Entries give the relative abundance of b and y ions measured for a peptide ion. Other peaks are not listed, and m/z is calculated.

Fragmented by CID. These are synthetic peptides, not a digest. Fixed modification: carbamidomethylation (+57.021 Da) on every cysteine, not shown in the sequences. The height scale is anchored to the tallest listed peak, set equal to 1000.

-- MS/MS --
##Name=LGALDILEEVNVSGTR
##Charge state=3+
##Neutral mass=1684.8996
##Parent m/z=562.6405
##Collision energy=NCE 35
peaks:
633.331 1000 [y6] / 420.220 738 [y4] / 954.514 385 [b9] / 1167.626 308 [b11] /
583.345 292 [b6] / 519.289 261 [y5] / 696.429 246 [b7] / 470.261 200 [b5] /
333.188 185 [y3] / 825.472 169 [b8] / 552.288 154 [y10²⁺] / 495.746 138 [y9²⁺] /
1053.583 138 [b10] / 758.404 123 [y14²⁺] / 431.225 77 [y8²⁺] / 722.886 77 [y13²⁺] /
355.234 62 [b4] / 366.704 62 [y7²⁺] / 732.400 62 [y7] / 786.915 62 [y15²⁺] /
317.169 46 [y6²⁺] / 666.344 46 [y12²⁺] / 861.442 46 [y8] / 175.119 31 [y1] /
242.150 31 [b3] / 608.830 31 [y11²⁺] / 171.113 15 [b2] / 260.148 15 [y5²⁺] /
276.167 15 [y2] / 990.485 15 [y9]

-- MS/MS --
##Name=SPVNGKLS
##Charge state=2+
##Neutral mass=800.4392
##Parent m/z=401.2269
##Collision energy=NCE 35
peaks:
357.711 1000 [y7²⁺] / 518.293 891 [y5] / 617.362 636 [y6] / 284.160 364 [b3] /
348.706 364 [b7²⁺] / 309.184 327 [y6²⁺] / 185.092 309 [b2] / 696.404 291 [b7] /
583.320 218 [b6] / 219.134 146 [y2] / 347.229 36 [y3] / 455.225 36 [b5] /
714.414 36 [y7]

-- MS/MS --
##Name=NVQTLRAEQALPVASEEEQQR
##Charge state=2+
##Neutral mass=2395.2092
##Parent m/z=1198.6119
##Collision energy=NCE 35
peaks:
1172.554 1000 [y10] / 1224.670 590 [b11] / 912.490 540 [b8] / 1484.734 430 [y13] /
1684.814 300 [y15] / 1285.638 280 [y11] / 689.321 270 [y5] / 1111.585 270 [b10] /
1707.902 270 [b16] / 1965.988 250 [b18] / 560.279 240 [y4] / 1836.945 240 [b17] /
1356.675 220 [y12] / 976.433 190 [y8] / 1420.791 180 [b13] / 1491.828 170 [b14] /
905.396 150 [y7] / 431.236 140 [y3] / 712.410 140 [b6] / 977.503 140 [y17²⁺] /
1613.777 130 [y14] / 1040.548 120 [b9] / 920.961 70 [y16²⁺] / 1028.027 70 [y18²⁺] /
1578.860 70 [b15] / 1075.501 60 [y9] / 783.447 50 [b7] / 818.364 50 [y6] /
1141.590 50 [y20²⁺] / 742.871 40 [y13²⁺] / 1092.056 40 [y19²⁺] / 1321.722 30 [b12] /
556.309 20 [b5] / 678.841 20 [y12²⁺] / 983.497 20 [b18²⁺] / 443.225 10 [b4]

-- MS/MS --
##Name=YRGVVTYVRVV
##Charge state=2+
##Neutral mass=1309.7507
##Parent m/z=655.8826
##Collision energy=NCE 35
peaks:
547.809 1000 [b9²⁺] / 991.594 580 [y9] / 597.343 410 [b10²⁺] / 835.504 270 [y7] /
736.435 250 [y6] / 839.441 210 [b7] / 575.330 140 [b5] / 938.509 140 [b8] /
320.172 120 [b2] / 574.351 100 [y10²⁺] / 635.388 90 [y5] / 934.572 70 [y8] /
472.324 60 [y4] / 373.256 50 [y3] / 676.378 50 [b6] / 476.262 40 [b4] /
217.155 20 [y2] / 338.692 20 [b6²⁺] / 420.224 20 [b7²⁺] / 377.193 10 [b3] /
469.758 10 [b8²⁺] / 496.300 10 [y9²⁺]